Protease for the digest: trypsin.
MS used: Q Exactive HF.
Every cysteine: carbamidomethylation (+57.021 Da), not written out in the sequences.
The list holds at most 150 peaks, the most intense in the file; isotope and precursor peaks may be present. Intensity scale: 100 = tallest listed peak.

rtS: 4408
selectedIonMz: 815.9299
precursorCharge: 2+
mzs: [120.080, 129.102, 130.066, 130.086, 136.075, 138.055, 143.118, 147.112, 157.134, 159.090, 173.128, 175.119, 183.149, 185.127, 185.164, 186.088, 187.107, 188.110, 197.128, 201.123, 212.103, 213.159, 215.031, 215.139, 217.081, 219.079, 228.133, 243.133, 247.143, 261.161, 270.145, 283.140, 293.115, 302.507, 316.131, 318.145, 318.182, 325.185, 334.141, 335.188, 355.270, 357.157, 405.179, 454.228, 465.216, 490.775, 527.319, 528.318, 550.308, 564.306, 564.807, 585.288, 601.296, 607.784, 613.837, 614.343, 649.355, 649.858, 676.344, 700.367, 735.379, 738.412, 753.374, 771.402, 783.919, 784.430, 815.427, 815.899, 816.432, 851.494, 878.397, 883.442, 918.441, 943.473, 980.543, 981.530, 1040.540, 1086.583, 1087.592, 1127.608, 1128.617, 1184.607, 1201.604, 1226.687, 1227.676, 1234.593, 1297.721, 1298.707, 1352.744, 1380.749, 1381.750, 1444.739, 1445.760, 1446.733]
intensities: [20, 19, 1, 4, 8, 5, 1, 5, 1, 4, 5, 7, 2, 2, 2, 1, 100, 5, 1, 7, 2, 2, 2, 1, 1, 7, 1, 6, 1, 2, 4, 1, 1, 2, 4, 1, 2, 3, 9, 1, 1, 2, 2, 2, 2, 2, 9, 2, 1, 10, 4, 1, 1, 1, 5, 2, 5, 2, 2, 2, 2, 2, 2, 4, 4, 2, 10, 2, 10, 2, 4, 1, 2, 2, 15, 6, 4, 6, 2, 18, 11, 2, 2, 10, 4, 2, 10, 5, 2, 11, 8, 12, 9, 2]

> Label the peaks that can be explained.
187.107 [y2]; 334.141 [y3]; 405.179 [y4]; 355.270 [b3]; 527.319 [b5]; 738.412 [b7]; 851.494 [b8]; 980.543 [b9]; 490.775 [b9++]; 1127.608 [b10]; 564.306 [b10++]; 1226.687 [b11]; 613.837 [b11++]; 1297.721 [b12]; 649.355 [b12++]; 1444.739 [b13]; 771.402 [b14++]; 270.145 [y3-CH4SO]; 316.131 [y3-H2O]; 1040.540 [y10-CH4SO]; 1380.749 [b13-CH4SO]; 212.103 [int. PN]; 215.139 [int. LE-CO]; 219.079 [int. AM[Oxidation]]; 228.133 [int. NL]; 243.133 [int. LE]; 247.143 [int. FV]; 318.145 [int. VAM[Oxidation]]; 318.182 [int. FVA]; 325.185 [int. PNL]; 454.228 [int. PNLE]; 465.216 [int. FVAM[Oxidation]]; 601.296 [int. PNLEF]; 700.367 [int. PNLEFV]; 120.080 [imm. F]; 188.110 [y2 isotope]; 528.318 [b5 isotope]; 564.807 [b10++ isotope]; 614.343 [b11++ isotope]; 649.858 [b12++ isotope]; 1128.617 [b10 isotope]; 1381.750 [b13-CH4SO isotope]

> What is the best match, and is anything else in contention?
KLIGDPNLEFVAM[Oxidation]PA
Probability correct: 99%

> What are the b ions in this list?
b3, b5, b7, b8, b9, b10, b11, b12, b13 and b14.

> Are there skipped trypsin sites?
Yes, 1: after K1.